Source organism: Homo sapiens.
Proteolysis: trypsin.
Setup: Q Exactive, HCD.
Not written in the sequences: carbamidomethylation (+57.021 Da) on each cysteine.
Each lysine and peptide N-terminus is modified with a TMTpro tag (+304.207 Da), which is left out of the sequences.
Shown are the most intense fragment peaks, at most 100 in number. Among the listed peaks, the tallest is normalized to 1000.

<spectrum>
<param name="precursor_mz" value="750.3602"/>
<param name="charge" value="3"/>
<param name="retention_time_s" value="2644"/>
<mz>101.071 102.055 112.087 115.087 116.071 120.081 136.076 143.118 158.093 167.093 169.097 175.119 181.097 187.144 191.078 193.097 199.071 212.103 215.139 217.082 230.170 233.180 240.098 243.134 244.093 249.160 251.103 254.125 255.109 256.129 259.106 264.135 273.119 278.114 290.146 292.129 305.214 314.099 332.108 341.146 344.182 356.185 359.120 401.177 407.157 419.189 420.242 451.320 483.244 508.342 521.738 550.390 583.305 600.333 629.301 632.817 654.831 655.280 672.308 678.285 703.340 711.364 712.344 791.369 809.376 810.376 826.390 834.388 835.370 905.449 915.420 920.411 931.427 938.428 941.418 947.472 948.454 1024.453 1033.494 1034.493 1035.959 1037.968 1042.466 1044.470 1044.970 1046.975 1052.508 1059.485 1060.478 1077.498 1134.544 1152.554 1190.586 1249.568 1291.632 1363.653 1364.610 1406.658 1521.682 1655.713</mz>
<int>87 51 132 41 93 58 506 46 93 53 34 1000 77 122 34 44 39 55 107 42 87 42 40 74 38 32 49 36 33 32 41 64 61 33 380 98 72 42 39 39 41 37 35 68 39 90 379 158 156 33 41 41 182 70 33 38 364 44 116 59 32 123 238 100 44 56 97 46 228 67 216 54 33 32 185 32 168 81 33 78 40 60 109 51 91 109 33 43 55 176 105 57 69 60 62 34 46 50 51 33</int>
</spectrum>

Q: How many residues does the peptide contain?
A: 15 residues long.

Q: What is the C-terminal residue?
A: Residue: arginine (R).

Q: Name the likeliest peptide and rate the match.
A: DYQDDTLELYNREDR
Estimated probability: 99%

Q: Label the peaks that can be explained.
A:
ion	m/z
y1	175.119
imm(Y)	136.076
y2	290.146
b1	420.242
y10 2+	654.831
y11 2+	712.344
y6-NH3	835.370
y14 2+	915.420
b5	941.418
b2	583.305
y8-NH3	1077.498
y7-NH3	948.454
y7 2+	483.244
imm(R-NH3)	112.087
b3	711.364
internal TL-CO	187.144
y5-NH3	672.308
b6	1042.466
internal TL	215.139
internal YQ	292.129
b4	826.390
y1-NH3	158.093
y3	419.189
imm(Q)	101.071
b6-H2O	1024.453
internal LE	243.134
intact tag	305.214
y9-NH3	1190.586
y3-H2O	401.177
internal YQ-CO	264.135
y10-NH3	1291.632
y2-NH3	273.119
imm(E)	102.055
y12-NH3	1521.682
y11-NH3	1406.658
y6-H2O	834.388
internal DT	217.082
internal DDT-H2O	314.099
internal TLE	344.182
internal DT-H2O	199.071
internal YQD	407.157
internal DDT	332.108
internal QD	244.093
internal QDD	359.120
internal YN	278.114
y7-H2O	947.472
y11-H2O 2+	703.340